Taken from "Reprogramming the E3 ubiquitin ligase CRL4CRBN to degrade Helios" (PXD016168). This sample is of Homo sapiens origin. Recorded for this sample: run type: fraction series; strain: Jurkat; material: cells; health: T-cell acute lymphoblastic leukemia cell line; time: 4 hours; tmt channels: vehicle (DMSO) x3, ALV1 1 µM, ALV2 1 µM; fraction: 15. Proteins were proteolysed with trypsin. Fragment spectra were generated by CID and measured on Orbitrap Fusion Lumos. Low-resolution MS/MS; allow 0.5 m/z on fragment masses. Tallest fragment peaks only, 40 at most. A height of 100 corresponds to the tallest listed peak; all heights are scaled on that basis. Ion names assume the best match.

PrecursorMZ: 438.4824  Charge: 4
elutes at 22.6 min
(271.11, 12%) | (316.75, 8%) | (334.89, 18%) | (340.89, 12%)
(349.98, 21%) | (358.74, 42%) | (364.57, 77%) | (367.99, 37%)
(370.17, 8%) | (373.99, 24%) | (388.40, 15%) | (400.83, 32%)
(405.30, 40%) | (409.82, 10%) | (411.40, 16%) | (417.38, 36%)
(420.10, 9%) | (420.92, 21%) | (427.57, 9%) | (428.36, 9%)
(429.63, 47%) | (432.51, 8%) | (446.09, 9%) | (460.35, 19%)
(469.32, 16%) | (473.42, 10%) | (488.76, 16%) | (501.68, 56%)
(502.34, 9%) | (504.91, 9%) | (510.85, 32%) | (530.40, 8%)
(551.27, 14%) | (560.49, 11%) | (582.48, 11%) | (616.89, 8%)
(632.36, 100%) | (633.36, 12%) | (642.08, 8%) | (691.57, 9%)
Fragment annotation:
y_2 +HD 271.11
y_3 +V 370.17
y_4 +V 469.32
y_5 +Y 632.36
y_10²⁺ 582.48
b_2 +[TMT6plex]-TG 388.40
b_7²⁺ 460.35
b_8²⁺ +T 510.85
b_10²⁺ +VY 642.08
b_11²⁺ +V 691.57
a_3 473.42
b_9²⁺ or a_4 560.49
y_5 13C 633.36
ID: [TMT6plex]-TGISHGHTVYVVHD (near certain, 99%)
Formula: C75[13C]4H120N21[15N]O23 | Precursor mass error: +0.2 ppm | Matched intensity: 30% | Bond coverage: 8 of 13 | From protein: ATP-dependent 6-phosphofructokinase, liver type (PFKL, P17858) | Precursor neutral mass: 1749.900 Da | Specificity: one end was not made by the enzyme | Stretches of unproven order: T1-G2, I3-S4, H5-H7, H13-D14